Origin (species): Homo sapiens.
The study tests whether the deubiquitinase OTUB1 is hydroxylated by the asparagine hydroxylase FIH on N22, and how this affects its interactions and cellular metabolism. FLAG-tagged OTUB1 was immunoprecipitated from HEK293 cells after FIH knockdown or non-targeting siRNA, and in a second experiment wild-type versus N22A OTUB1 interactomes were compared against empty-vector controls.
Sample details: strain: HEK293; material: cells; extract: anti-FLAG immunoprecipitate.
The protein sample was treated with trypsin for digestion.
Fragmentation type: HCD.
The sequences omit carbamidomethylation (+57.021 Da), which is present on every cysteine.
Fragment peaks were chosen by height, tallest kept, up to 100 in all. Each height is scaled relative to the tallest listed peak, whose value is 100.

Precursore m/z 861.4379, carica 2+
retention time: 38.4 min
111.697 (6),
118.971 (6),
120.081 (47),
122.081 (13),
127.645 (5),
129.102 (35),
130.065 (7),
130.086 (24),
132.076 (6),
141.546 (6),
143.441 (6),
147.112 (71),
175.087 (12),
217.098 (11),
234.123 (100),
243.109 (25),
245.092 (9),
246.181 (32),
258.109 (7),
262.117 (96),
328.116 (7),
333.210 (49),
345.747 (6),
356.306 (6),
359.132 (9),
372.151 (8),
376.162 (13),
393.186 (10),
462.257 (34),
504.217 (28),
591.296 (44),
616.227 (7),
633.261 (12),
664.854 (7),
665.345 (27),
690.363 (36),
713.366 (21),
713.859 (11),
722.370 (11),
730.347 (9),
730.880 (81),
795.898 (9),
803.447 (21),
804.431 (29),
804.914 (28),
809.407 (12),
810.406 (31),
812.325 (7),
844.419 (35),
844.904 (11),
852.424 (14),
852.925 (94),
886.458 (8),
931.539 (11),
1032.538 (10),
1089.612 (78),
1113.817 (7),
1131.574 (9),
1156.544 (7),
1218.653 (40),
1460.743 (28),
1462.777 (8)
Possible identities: {"NFNQEGTKLVEESVK": 0.99}
PTMs: none
Chemical formula: C74H120N20O27
Matched intensity: 77%
Bond coverage: 12 of 14
From protein: Kinesin-like protein KIF11 (KIF11, P52732)
Location: 785-799
Species: Homo sapiens
Order taken from the database: N1-F2, G6-T7
Annotation: imm(F) (120.08), y1-18 (129.10), y1-17 (130.09), y1 (147.11), a2 (234.12), internal NQ (243.11), b2-17 (245.09), y2 (246.18), internal QE (258.11), b2 (262.12), y3 (333.21), b3-17 (359.13), internal NQE (372.15), b3 (376.16), y4 (462.26), b4 (504.22), y5 (591.30), b5-17 (616.23), b5 (633.26), y12-18^2 (664.85), y12-17^2 (665.35), y6 (690.36), y13-17^2 (722.37), y13^2 (730.88), y14-17^2 (795.90), y7 (803.45), parent-18^2 (852.42), parent-17^2 (852.93), y8 (931.54), y10 (1089.61), b10 (1131.57), y11 (1218.65), y13 (1460.74)